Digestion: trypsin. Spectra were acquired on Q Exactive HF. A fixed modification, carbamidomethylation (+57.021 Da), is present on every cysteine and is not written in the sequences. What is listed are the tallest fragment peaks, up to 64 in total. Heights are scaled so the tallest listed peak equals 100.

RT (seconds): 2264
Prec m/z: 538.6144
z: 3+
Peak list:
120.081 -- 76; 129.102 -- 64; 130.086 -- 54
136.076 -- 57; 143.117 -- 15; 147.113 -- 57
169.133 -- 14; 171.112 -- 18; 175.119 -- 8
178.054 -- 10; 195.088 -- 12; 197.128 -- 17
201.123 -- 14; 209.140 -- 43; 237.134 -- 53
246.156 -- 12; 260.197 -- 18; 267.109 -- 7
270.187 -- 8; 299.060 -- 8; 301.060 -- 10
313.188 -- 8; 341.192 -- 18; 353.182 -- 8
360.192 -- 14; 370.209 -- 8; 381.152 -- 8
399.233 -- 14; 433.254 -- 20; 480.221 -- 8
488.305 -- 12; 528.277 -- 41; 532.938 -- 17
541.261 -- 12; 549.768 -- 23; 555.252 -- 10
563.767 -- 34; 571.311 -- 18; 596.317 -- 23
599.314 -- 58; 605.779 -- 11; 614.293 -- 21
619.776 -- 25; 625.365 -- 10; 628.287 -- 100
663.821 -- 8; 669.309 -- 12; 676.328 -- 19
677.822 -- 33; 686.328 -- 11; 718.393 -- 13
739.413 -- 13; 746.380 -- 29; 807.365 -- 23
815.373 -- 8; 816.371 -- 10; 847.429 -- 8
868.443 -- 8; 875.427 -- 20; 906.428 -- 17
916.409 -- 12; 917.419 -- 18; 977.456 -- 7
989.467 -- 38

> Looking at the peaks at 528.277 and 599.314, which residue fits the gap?
The difference is 71.037, which corresponds to alanine (A), residue mass 71.037.

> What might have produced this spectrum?
RLEEAFENHEVLK, 99%

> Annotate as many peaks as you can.
| m/z | ion |
|---|---|
| 120.081 | imm F |
| 129.102 | y1-H2O |
| 130.086 | y1-NH3 |
| 147.113 | y1 |
| 260.197 | y2 |
| 267.109 | int HE |
| 313.188 | y5++ |
| 370.209 | y6++ |
| 381.152 | int ENH |
| 399.233 | b3 |
| 480.221 | int NHEV |
| 488.305 | y4 |
| 528.277 | b4 |
| 532.938 | precursor-NH3+++ |
| 555.252 | b9-NH3++ |
| 563.767 | b9++ |
| 599.314 | b5 |
| 619.776 | b10-NH3++ |
| 625.365 | y5 |
| 628.287 | b10++ |
| 663.821 | y11-H2O++ |
| 669.309 | b11-NH3++ |
| 677.822 | b11++ |
| 739.413 | y6 |
| 746.380 | b6 |
| 847.429 | a7 |
| 868.443 | y7 |
| 875.427 | b7 |
| 989.467 | b8 |
Further peaks fit a co-eluting peptide: HVPVYVTEDMVGHK, 3+, precursor 537.60. Ions: b2 237.134, y3 341.192, b4 433.254, b5 596.317, y6 686.328, y7 815.373